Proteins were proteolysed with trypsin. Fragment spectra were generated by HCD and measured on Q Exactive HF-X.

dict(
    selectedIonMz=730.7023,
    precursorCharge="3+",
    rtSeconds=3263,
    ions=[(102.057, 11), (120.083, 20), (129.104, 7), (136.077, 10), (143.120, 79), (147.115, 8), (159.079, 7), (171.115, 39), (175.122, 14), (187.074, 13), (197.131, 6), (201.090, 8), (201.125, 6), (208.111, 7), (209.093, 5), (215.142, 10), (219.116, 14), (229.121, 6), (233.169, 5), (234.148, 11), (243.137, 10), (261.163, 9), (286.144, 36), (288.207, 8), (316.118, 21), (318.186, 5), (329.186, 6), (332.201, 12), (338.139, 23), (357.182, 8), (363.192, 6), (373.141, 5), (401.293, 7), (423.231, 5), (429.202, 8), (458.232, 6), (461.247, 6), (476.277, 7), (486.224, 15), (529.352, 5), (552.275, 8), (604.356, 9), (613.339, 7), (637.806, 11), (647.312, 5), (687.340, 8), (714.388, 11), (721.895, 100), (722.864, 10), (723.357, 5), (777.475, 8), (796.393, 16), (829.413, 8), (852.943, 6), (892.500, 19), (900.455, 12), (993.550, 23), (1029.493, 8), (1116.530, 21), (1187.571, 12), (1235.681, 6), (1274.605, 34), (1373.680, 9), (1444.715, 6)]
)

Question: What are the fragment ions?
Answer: 102.057 is immonium E, 120.083 is immonium F, 129.104 is y1-H2O, 143.120 is a2, 147.115 is y1, 159.079 is SA internal, 171.115 is b2, 187.074 is DA internal, 201.090 is AE internal, 201.125 is LD-CO internal, 215.142 is EI-CO internal, 219.116 is FA internal, 229.121 is LD internal, 233.169 is IF-CO internal, 234.148 is y2, 243.137 is EI internal, 261.163 is IF internal, 286.144 is b3, 316.118 is DAE internal, 318.186 is FAV internal, 329.186 is a4, 332.201 is IFA internal, 357.182 is b4, 363.192 is y3, 429.202 is LDAE internal, 458.232 is a5, 461.247 is AEIF internal, 476.277 is y4, 486.224 is b5, 613.339 is y5, 637.806 is y12++, 687.340 is y13++, 714.388 is y6, 722.864 is y14++, 796.393 is y15++, 829.413 is y7, 852.943 is y16++, 900.455 is y8, 1029.493 is y9, 1116.530 is y10, 1187.571 is y11, 1274.605 is y12, 1373.680 is y13, 1444.715 is y14

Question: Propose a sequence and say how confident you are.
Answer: GLDAEIFAVSASEADTHLESK
Confidence: 99%
Could also be: n/a

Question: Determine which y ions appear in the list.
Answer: y1, y2, y3, y4, y5, y6, y7, y8, y9, y10, y11, y12, y13, y14, y15 and y16.